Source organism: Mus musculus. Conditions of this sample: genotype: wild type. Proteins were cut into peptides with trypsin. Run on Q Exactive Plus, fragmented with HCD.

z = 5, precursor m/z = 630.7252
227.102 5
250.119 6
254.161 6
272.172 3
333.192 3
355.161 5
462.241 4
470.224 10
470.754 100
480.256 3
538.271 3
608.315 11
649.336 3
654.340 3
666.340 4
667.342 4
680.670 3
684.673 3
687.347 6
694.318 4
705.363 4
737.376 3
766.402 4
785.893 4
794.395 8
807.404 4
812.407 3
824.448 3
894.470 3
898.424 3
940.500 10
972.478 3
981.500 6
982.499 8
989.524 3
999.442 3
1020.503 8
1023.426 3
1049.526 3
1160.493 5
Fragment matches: 333.192 y2 +WK | 687.347 y5 +PEQ | 940.500 y7 +PR | 470.754 y7^2+ | 705.363 y12^2+ | 824.448 b7 | 737.376 b20^3+ | 462.241 y7-NH3^2+ | 227.102 int(PE) | 254.161 int(PR) | 355.161 int(PEQ) | 470.224 int(PTGVD) | 480.256 int(PRPE) | 608.315 int(PRPEQ) | 794.395 int(PRPEQW)
Top candidate: (+57.02)-IPEQSVLLLHAC(+57.02)AHNPTGVDPRPEQWK 15%; IPEQSVLLLHAC(+57.02)AH(+57.02)NPTGVDPRPEQWK 5%; IPEQSVLLLH(+57.02)AC(+57.02)AHNPTGVDPRPEQWK 5%; anything else 75%
The site of the modification is ambiguous.